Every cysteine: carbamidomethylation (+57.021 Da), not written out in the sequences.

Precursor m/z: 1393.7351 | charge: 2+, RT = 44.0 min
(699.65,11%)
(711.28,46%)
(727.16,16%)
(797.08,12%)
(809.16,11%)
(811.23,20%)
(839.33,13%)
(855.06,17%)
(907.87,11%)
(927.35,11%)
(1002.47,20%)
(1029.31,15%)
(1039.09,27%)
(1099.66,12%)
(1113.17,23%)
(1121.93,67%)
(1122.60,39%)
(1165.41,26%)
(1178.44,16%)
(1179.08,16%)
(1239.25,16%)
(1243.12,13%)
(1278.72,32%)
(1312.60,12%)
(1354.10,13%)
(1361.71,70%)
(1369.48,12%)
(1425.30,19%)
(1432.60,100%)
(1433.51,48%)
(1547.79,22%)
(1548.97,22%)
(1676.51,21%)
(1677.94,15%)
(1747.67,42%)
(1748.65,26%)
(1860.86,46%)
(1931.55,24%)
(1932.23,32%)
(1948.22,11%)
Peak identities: 711.28 (y7) | 839.33 (y8) | 1002.47 (y9) | 1165.41 (y10) | 1361.71 (y12) | 1432.60 (y13) | 1547.79 (y14) | 1676.51 (y15) | 1747.67 (y16) | 1860.86 (y17) | 1121.93 (y21++) | 1178.44 (y22++) | 1243.12 (y23++) | 1278.72 (y24++) | 855.06 (b8) | 1039.09 (b10) | 1239.25 (b12) | 1425.30 (b14) | 1433.51 (y13 M+1) | 1548.97 (y14 M+1) | 1748.65 (y16 M+1)
Ranking:
1. MVAELPVDALAEDAPVYYKPTAVPAR	confident, 99%
Modified residues: none
Calculated mass: 2785.4361 Da
Explained intensity: 69%
Backbone bonds with an ion: 15 of 25
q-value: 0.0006
Protein: Phosphoribosylformylglycinamidine synthase subunit PurL (purL, A0A2T5IIH5)
Residues: 367-392
Observed mass: 2785.456 Da

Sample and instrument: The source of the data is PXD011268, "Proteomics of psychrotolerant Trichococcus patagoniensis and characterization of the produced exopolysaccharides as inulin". Species of origin: Trichococcus patagoniensis. Sample conditions: strain: DSM 18806T; material: cells; treatment: growth at 30 °C; extract: French press lysate, in-gel tryptic digest; fraction: gel slice a. Digested with trypsin. Instrument: LTQ Orbitrap, CID. Fragment m/z values are accurate only to about 0.5.